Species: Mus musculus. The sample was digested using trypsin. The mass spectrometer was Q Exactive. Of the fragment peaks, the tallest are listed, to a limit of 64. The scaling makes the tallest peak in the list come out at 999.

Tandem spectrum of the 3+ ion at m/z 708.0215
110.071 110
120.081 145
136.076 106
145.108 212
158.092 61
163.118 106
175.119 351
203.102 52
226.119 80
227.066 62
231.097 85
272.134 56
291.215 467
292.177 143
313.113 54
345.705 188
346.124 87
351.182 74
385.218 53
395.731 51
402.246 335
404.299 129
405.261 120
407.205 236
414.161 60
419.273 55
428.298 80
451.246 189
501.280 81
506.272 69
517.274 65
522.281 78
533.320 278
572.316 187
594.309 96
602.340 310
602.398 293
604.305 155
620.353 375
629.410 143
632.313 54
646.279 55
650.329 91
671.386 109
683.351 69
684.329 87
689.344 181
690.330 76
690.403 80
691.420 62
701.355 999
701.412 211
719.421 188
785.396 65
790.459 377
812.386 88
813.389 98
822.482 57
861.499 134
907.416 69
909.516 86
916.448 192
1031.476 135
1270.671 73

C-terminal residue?
Arginine (R)

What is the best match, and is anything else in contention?
[+144.1021]-FLQSVAATEDSQPSDNLR (confidence 99%)

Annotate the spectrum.
175.119 (y1 +R), 402.246 (y3 +NL), 517.274 (y4 +D), 604.305 (y5 +S), 701.355 (y6 +P), 351.182 (y6++), 916.448 (y8 +SQ), 1031.476 (y9 +D), 292.177 (b1 +[+144.1021]-F), 405.261 (b2 +L), 533.320 (b3 +Q), 620.353 (b4 +S), 719.421 (b5 +V), 790.459 (b6 +A), 861.499 (b7 +A), 158.092 (y1-NH3), 385.218 (y3-NH3), 683.351 (y6-H2O), 684.329 (y6-NH3), 812.386 (y7-NH3), 602.340 (b4-H2O), 701.412 (b5-H2O), 203.102 (internal TE-CO), 226.119 (internal QP), 231.097 (internal TE), 346.124 (internal TED), 414.161 (internal PSDN), 120.081 (imm F), 145.108 (intact tag)

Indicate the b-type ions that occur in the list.
b1, b2, b3, b4, b5, b6 and b7.

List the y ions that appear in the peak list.
y1, y3, y4, y5, y6, y8 and y9.

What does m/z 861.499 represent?
What appears at m/z 861.499 is b7, namely the first 7 residues (FLQSVAA), charge 1+.